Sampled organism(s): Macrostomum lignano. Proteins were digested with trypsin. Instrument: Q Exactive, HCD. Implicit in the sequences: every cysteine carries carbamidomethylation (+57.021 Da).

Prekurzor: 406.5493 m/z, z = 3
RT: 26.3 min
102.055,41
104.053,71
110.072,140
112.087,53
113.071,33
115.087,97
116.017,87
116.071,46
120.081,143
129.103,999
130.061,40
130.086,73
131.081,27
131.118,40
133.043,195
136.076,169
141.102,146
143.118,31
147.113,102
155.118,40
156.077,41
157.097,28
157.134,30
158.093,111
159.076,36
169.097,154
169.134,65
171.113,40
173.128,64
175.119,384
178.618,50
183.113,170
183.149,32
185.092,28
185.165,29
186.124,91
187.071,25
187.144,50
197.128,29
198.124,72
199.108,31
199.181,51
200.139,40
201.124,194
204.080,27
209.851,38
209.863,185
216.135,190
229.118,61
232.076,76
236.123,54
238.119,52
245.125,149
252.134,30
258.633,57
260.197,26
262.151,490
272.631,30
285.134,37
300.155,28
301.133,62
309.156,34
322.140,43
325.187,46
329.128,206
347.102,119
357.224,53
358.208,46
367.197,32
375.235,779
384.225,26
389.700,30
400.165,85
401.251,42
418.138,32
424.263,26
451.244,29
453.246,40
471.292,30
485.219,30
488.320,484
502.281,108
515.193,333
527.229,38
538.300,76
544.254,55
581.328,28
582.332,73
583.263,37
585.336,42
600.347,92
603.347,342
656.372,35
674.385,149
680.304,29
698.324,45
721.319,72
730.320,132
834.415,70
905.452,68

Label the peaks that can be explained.
175.119 is y1 +R; 262.151 is y2 +S; 375.235 is y3 +L; 488.320 is y4 +L; 603.347 is y5 +D; 674.385 is y6 +A; 834.415 is y7 +C; 905.452 is y8 +A; 216.135 is b2 +SK; 157.097 is b3++ +P; 384.225 is b4 +A; 544.254 is b5 +C; 272.631 is b5++; 730.320 is b7 +AD; 158.093 is y1-NH3; 245.125 is y2-NH3; 357.224 is y3-H2O; 358.208 is y3-NH3; 471.292 is y4-NH3; 585.336 is y5-H2O; 656.372 is y6-H2O; 198.124 is b2-H2O; 199.108 is b2-NH3; 367.197 is b4-NH3; 527.229 is b5-NH3; 300.155 is internal ADL; 329.128 is internal PAC; 347.102 is internal CAD; 400.165 is internal PACA; 418.138 is internal ACAD; 515.193 is internal PACAD; 112.087 is imm. R-NH3; 133.043 is imm. C(cam)

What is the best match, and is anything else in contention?
SKPACADLLSR
Probability correct: 85%
Other contenders: KSPACADLLSR (prob. 15%)

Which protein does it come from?
Carboxypeptidase (A0A1I8H396), residues 251 to 261; it is shared, with other genes numbering 4.